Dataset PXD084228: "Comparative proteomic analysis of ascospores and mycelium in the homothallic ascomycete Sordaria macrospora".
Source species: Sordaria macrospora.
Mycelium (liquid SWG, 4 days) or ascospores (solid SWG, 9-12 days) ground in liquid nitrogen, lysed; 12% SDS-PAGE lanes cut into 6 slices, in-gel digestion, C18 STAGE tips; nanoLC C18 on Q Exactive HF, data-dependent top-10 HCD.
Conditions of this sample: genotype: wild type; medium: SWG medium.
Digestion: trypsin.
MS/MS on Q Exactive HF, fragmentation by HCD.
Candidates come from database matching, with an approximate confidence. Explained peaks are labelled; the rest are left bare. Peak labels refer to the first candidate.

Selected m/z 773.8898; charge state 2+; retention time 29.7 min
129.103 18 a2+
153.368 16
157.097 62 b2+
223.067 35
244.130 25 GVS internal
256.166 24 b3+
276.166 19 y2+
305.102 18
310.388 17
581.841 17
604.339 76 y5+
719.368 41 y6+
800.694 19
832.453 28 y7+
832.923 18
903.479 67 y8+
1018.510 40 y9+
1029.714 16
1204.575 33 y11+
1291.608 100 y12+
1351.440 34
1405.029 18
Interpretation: VGVSGEDALDTQVTR (firm, 99%)
Modifications: none
Chemical formula: C63H107N19O26
Error: +1.0 ppm
Explained intensity: 72%
Backbone bonds with an ion: 9 of 14
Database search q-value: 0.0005
Stretches of unproven order: V1-G2, G5-E6, T11-V13, T14-R15